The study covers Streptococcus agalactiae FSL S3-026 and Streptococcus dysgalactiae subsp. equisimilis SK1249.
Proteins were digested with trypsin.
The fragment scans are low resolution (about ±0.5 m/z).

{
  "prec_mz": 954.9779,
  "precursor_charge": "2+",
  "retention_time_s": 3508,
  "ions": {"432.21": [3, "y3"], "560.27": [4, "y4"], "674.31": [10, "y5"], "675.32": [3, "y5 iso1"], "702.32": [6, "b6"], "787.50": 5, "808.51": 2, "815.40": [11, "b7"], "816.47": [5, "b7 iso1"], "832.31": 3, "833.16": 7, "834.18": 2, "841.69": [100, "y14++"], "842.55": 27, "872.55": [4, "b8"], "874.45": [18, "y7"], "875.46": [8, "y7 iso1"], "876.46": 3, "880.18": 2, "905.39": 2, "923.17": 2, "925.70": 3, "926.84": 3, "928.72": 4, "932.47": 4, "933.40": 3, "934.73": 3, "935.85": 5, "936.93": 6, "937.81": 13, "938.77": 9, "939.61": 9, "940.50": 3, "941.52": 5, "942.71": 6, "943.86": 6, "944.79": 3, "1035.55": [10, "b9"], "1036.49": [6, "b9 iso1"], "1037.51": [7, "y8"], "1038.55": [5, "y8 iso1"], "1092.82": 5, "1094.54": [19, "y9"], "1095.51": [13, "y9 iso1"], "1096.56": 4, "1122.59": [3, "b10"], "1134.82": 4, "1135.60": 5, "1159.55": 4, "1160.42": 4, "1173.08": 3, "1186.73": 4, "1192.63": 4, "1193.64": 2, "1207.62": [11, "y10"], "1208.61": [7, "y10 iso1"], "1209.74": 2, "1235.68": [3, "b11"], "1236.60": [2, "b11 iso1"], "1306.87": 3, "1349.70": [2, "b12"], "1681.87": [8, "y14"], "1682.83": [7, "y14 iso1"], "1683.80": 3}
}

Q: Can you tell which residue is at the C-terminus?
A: Arginine, R.

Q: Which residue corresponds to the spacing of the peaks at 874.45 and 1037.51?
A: The spacing comes out at 163.06. That corresponds to tyrosine (Y), residue mass 163.06.

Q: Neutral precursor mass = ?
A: Mass (neutral) 1907.941 Da, computed as (m/z − 1.00728) × 2.

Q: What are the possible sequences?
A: {"VQPDYVLGYSLNQEQR": 0.99}